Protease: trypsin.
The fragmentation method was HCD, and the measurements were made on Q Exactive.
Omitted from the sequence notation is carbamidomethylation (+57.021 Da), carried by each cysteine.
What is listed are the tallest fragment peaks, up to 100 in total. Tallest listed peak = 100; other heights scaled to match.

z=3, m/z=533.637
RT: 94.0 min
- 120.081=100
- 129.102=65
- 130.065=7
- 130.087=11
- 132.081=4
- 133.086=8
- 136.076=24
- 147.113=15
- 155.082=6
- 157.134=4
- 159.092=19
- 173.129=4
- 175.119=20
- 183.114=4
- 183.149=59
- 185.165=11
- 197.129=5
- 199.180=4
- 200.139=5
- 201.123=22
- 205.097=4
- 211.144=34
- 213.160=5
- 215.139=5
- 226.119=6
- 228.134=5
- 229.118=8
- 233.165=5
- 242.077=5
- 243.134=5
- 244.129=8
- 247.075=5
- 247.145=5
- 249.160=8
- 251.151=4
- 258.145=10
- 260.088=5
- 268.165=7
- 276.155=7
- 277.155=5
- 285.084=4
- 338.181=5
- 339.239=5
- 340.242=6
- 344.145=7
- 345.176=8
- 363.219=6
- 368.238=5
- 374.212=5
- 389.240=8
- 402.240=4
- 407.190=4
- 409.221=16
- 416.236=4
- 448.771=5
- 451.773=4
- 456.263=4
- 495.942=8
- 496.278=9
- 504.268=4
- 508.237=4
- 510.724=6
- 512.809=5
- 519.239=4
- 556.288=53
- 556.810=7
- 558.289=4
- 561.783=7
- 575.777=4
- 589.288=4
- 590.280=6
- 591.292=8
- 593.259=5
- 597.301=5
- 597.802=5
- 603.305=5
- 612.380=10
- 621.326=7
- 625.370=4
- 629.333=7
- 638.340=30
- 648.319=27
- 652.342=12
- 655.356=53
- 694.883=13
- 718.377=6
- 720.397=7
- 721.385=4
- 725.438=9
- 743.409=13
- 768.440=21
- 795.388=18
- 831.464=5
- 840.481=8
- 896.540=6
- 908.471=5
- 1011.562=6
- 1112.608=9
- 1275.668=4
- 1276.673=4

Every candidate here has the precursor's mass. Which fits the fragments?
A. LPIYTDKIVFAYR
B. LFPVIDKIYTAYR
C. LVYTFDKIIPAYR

A
In terms of matched b and y ions, the counts are 18 for A, 4 for B and 5 for C.

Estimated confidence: 99%
Fragment assignments:
120.081 immonium F
136.076 immonium Y
175.119 y1
183.149 a2
185.165 internal IV-CO
211.144 b2
213.160 internal IV
244.129 internal DK
247.145 internal VF
249.160 internal IY-CO
277.155 internal IY
338.181 y2
345.176 internal TDK
409.221 y3
416.236 b7^2+
448.771 y7^2+
495.942 y12^3+
496.278 y12^3+ M+1
508.237 internal YTDK
556.288 y4
556.810 y9^2+
590.280 internal PIYTD
629.333 y10-H2O^2+
638.340 y10^2+
655.356 y5
694.883 y11^2+
718.377 internal PIYTDK
743.409 y12^2+
768.440 y6
831.464 b7
896.540 y7
1011.562 y8
1112.608 y9
1275.668 y10
1276.673 y10 M+1
Another precursor seems to contribute: KYDWKDSNLALFGSDLEK (4+, m/z 533.02): y1 147.113, y2 276.155, y3 389.240, b3 407.190, y4 504.268, y6 648.319, y7 795.388, y8 908.471